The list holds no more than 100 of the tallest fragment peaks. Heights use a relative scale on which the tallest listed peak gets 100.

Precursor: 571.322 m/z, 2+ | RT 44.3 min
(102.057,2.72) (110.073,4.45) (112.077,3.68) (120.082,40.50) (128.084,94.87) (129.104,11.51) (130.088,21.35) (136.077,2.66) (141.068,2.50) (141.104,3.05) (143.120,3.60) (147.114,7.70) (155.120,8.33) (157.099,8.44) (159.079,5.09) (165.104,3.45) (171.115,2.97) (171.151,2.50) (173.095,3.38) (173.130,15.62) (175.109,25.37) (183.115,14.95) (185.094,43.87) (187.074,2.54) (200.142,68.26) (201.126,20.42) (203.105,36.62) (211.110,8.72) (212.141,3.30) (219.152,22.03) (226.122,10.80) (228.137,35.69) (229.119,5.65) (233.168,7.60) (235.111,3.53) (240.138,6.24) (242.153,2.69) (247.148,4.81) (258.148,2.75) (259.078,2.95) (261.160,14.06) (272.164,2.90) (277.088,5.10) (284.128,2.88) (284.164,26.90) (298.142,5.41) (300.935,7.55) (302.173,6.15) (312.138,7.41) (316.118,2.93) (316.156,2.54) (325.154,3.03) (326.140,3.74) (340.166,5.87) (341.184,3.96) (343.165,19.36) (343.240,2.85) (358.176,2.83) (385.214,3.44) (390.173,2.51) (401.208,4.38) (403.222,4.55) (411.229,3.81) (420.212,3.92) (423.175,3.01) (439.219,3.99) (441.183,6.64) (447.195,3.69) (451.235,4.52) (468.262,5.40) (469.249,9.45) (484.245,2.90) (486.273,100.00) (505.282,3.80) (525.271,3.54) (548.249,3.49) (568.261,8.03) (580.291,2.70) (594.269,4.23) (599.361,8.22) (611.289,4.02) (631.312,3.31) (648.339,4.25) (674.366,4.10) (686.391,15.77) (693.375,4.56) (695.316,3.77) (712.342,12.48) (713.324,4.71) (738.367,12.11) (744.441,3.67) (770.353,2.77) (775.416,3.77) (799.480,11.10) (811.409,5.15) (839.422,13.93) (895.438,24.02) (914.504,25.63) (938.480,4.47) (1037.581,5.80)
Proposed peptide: NLDLSIPQNK
Certainty: 99%
Mods: none; Chemical formula: C49H84N14O17; Monoisotopic mass: 1140.6139 Da; Protein match: GTP cyclohydrolase 1 type 2 homolog (KII88_06235, A0AB35G0B5); Organism: Leuconostoc gelidum
Labelled peaks: 129.10 is y1-H2O+; 130.09 is y1-NH3+; 147.11 is y1+; 200.14 is a2+; 211.11 is b2-NH3+; 228.14 is b2+; 261.16 is y2+; 298.14 is internal-DLS-H2O; 316.16 is internal-DLS; 325.15 is b3-H2O+; 326.14 is b3-NH3+; 340.17 is internal-PQN; 343.17 is b3+; 439.22 is b4-NH3+; 468.26 is y4-H2O+; 469.25 is y4-NH3+; 486.27 is y4+; 525.27 is b5-H2O+; 599.36 is y5+; 686.39 is y6+; 799.48 is y7+; 914.50 is y8+

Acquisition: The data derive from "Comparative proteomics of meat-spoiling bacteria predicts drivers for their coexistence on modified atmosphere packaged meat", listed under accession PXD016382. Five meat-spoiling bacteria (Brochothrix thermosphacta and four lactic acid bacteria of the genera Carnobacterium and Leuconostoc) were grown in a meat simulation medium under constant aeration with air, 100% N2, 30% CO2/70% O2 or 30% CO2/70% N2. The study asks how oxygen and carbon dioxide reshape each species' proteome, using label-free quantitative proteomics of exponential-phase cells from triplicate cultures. Experimental condition: material: bacterial cells; medium: meat simulation medium; time: exponential growth phase. Digested with trypsin. Instrument used: Q Exactive HF-X. Fragmentation used: HCD.